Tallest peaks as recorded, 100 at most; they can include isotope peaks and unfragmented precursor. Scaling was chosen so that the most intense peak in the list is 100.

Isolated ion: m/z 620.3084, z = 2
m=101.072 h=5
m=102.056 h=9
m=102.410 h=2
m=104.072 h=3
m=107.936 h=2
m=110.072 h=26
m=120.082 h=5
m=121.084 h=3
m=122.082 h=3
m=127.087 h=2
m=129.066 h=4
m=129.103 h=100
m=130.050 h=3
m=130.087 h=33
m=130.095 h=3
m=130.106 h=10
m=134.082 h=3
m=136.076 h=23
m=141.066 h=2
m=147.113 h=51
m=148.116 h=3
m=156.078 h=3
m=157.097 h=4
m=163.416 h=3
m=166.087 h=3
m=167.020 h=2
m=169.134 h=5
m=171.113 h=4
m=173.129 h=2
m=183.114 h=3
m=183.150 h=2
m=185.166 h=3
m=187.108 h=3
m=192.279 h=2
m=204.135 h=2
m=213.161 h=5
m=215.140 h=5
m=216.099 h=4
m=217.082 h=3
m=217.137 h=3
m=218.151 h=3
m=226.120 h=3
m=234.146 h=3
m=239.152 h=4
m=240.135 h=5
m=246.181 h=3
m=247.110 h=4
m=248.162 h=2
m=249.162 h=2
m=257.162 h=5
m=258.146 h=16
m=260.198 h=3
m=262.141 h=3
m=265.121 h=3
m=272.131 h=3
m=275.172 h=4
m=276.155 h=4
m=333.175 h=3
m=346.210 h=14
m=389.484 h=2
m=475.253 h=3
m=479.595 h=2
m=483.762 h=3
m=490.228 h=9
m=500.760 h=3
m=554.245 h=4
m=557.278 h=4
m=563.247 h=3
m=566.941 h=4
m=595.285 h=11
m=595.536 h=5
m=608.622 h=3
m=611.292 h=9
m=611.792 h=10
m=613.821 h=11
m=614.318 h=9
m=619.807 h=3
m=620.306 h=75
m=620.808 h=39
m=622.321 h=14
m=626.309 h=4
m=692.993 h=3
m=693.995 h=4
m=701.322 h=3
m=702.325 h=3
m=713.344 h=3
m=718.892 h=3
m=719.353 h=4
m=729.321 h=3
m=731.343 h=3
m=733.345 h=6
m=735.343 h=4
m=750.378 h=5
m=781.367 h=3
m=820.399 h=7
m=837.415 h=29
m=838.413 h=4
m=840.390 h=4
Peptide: [-17.0265]-QYKSQFEAQK (confidence 99%)
Mods: cyclisation to pyroglutamate on the N-terminus | Formula: C56H82N14O18 | Calculated monoisotopic mass: 1238.5932 Da | Precursor mass error: +7.3 ppm | Cleavages seen: 7 of 9 | Protein: Isocitrate dehydrogenase [NADP] cytoplasmic (IDH1, O75874) | Precursor neutral mass: 1238.602 Da | Residues the ladder does not order: Q1-K3
Fragment matches: 101.072 imm. Q, 102.056 imm. E, 120.082 imm. F, 129.103 y(1)-H2O, 130.087 y(1)-NH3, 136.076 imm. Y, 147.113 y(1), 148.116 y(1) 13C, 247.110 a(2), 257.162 y(2)-H2O, 258.146 y(2)-NH3, 275.172 y(2), 346.210 y(3), 475.253 y(4), 490.228 b(4), 611.792 precursor-NH3(2+), 620.306 precursor(2+), 620.808 precursor(2+) 13C, 622.321 y(5), 750.378 y(6), 837.415 y(7), 838.413 y(7) 13C

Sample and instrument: Species of origin: Homo sapiens. Protein cleavage by trypsin. Fragmentation method: HCD.